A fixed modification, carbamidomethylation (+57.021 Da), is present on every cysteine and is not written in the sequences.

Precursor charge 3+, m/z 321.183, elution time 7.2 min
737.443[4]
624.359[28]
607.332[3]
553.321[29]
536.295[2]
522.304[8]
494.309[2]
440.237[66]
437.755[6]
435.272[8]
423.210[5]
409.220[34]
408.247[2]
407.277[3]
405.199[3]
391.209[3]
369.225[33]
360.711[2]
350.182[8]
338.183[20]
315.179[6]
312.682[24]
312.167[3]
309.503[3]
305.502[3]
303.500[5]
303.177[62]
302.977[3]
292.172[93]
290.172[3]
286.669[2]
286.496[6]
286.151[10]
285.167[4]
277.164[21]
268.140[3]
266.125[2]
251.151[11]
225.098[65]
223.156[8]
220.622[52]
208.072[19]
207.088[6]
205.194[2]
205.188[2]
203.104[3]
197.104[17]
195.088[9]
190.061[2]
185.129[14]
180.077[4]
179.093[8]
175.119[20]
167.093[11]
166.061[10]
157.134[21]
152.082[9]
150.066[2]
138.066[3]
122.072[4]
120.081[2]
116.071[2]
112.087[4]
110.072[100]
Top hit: SHLAIHQR
Estimated probability: 99%
Other candidates: n/a
Elemental formula: C41H68N16O11
Share of listed intensity explained: 85%
Bond coverage: 7 of 7
Observed mass: 960.527 Da
Order not fixed by the main ion series: none
What each peak is:
110.072  imm(H)
292.172  y7+++
440.237  y3+
225.098  b2+
303.177  y2+
220.622  y3++
409.220  b4+
369.225  y6++
553.321  y4+
624.359  y5+
312.682  y5++
277.164  y4++
157.134  int(LA-CO)
338.183  b3+
175.119  y1+
197.104  a2+
185.129  int(LA)
251.151  int(HL)
286.151  y2-NH3+
223.156  int(HL-CO)
435.272  int(HLAI)
522.304  b5+
315.179  precursor-H2O+++
207.088  b2-H2O+
437.755  y7++
423.210  y3-NH3+
285.167  y2-H2O+
737.443  y6+
112.087  imm(R-NH3)
391.209  b4-H2O+
607.332  y5-NH3+
494.309  a5+
360.711  y6-NH3++
266.125  int(HQ)
536.295  y4-NH3+

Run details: The sample material stems from Homo sapiens. Sample conditions: strain: U2OS; material: cells; method: Q Exactive HF; fraction: F3. Cleaved with trypsin. Precursor fragmentation: HCD.